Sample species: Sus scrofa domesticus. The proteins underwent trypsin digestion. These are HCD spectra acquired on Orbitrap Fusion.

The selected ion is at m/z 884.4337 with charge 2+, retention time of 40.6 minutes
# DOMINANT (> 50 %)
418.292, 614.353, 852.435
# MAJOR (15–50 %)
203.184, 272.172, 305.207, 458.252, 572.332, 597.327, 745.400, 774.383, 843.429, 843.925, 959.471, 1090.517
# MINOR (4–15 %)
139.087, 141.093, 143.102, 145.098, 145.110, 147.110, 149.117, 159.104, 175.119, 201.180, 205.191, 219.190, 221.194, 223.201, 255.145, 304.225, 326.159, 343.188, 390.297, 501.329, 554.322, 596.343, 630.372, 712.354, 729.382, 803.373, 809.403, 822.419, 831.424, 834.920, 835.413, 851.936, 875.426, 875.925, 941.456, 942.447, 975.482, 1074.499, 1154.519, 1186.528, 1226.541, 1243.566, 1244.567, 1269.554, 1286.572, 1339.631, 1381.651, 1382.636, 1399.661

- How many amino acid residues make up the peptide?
  Peptide length = 11 residues.

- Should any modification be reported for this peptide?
  Affirmative: an iTRAQ 8-plex tag on the N-terminus and oxidation on M2.

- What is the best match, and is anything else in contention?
  (+304.21)-LM(+15.99)EDTEDWRPR (99%)

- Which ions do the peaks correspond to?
  precursor-CH4SO 2+ 852.435
y4 614.353
b7-CH4SO 1090.517
y2 272.172
y4-NH3 597.327
b4-CH4SO 745.400
y7 959.471
b4 809.403
y7-NH3 942.447
b7 1154.519
y1 175.119
y10-CH4SO 1286.572
precursor-NH3 2+ 875.925
y5 729.382
y2-NH3 255.145
precursor-H2O 2+ 875.426
y5-NH3 712.354
y4-H2O 596.343
y8 1074.499
y7-H2O 941.456

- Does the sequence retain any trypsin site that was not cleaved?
  None were missed.

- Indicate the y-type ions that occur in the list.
  y1, y2, y4, y5, y7 and y8.

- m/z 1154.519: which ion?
  mz=1154.519; ion=b7; description=the first 7 residues (LMEDTED), charge 1+